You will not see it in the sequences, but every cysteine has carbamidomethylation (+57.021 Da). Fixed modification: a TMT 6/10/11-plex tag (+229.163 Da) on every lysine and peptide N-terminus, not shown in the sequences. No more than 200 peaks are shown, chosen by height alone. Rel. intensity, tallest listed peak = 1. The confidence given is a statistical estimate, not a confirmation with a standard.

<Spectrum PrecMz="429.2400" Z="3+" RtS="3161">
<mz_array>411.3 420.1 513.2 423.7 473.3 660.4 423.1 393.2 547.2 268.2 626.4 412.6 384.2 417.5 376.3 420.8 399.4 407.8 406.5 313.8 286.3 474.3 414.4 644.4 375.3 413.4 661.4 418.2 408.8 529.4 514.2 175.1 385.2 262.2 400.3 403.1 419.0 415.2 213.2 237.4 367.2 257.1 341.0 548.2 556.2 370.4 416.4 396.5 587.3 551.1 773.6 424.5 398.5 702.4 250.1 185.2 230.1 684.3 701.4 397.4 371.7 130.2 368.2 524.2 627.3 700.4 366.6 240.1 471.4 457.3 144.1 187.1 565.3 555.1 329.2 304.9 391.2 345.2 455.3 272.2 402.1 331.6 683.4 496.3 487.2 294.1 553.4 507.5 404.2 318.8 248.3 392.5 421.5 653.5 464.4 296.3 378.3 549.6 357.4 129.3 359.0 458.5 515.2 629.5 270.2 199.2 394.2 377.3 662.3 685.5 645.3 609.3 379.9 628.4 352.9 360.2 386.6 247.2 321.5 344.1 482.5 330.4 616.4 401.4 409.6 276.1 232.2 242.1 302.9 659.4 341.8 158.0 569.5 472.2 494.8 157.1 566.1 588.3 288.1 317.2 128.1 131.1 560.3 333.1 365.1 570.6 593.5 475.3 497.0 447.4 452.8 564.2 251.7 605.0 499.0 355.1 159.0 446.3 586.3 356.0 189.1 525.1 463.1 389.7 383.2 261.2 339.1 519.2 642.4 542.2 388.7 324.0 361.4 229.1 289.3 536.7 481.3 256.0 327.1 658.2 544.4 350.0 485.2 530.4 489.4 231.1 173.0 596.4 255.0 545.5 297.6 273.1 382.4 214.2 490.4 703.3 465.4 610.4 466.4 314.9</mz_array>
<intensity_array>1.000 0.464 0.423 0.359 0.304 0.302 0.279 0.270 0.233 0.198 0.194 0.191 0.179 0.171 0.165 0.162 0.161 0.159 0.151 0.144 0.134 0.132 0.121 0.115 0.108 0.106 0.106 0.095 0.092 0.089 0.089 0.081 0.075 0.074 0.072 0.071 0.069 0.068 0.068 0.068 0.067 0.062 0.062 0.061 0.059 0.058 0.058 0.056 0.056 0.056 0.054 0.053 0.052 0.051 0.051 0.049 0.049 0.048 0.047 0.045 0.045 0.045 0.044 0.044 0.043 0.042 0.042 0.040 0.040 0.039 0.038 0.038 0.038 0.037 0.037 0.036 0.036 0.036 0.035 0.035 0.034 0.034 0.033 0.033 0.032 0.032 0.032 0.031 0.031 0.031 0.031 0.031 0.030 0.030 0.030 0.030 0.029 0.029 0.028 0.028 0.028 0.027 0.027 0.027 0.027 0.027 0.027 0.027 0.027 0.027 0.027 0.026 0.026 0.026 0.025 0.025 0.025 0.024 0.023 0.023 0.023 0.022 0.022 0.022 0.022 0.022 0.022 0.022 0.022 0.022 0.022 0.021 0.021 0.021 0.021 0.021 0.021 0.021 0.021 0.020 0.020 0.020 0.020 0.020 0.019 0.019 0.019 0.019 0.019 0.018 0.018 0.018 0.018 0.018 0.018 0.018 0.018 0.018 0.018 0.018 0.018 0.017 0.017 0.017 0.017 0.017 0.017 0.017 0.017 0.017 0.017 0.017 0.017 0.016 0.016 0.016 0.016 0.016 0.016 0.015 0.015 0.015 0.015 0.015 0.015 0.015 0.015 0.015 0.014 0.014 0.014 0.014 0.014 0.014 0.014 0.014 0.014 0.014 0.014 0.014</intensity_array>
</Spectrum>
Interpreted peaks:
175.1 y1
262.2 y2
399.4 y3
513.2 y4
626.4 y5
313.8 y5++
420.8 y7++
345.2 b1
547.2 b3
660.4 b4
773.6 b5
529.4 b3-H2O
514.2 y4 M+1
530.4 b3-H2O M+1
548.2 b3 M+1
627.3 y5 M+1
661.4 b4 M+1
Match: DTTIINHSR
Estimated probability: 99%
Elemental formula: C51[13C]4H93N16[15N]O18
Precursor mass error: -0.6 ppm
Explained intensity: 19%
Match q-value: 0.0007
Species: Homo sapiens
Precursor neutral mass: 1284.698 Da
Order taken from the database: none

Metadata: Sample species: Homo sapiens. Digestion enzyme: trypsin. Acquired on Orbitrap Fusion with CID. Expect fragment mass errors of up to 0.5 m/z.